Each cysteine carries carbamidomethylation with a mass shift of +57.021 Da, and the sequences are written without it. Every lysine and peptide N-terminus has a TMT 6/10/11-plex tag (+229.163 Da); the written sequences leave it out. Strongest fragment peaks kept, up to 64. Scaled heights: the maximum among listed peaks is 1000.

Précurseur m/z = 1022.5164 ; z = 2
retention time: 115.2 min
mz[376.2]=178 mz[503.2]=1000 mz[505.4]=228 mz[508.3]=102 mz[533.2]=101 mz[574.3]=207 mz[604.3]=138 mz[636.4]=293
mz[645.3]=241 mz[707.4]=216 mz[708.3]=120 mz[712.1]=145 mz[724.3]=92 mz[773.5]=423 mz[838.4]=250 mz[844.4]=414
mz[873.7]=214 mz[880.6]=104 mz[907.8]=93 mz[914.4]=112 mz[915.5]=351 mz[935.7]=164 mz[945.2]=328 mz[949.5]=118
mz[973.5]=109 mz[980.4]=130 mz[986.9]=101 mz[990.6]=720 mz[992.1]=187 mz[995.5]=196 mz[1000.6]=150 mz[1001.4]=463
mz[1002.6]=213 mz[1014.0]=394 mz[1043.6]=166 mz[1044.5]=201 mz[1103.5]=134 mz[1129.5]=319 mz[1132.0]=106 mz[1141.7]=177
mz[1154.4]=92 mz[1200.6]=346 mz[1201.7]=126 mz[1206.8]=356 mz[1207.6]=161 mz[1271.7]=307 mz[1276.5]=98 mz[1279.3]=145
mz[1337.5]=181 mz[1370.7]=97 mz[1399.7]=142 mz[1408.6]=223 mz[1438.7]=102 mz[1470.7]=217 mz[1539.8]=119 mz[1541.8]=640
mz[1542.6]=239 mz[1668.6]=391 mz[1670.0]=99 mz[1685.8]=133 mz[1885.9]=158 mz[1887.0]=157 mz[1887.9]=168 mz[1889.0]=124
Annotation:
ion	m/z
y1	376.2
b3	503.2
y2	505.4
b4	574.3
y3 or y9(2+)	636.4
b5	645.3
y4	707.4
y4 iso1	708.3
b6	773.5
y5	838.4
b7	844.4
b8	915.5
y6	1001.4
y6 iso1	1002.6
b9	1043.6
y7	1129.5
y8	1200.6
y8 iso1	1201.7
y9	1271.7
b11	1337.5
y10	1399.7
b12	1408.6
y11	1470.7
b13	1539.8
y12	1541.8
y12 iso1	1542.6
b14	1668.6
Hits: {"GTDAAQAAQYMAMEK": "99%"}
Modified residues: only the fixed ones; Theoretical neutral mass: 2043.0171 Da; Precursor error: +0.6 ppm; Intensity explained: 56%; Bond coverage: 12 of 14; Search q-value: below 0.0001; Protein: Sickle tail protein homolog (KIAA1217, Q5T5P2); Protein positions: 828-842

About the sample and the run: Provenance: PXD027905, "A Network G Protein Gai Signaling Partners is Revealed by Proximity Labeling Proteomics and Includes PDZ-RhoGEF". Source species: Homo sapiens. Protein cleavage by trypsin. Fragmentation by CID; spectra measured on Orbitrap Fusion. The fragment scans are low resolution (about ±0.5 m/z).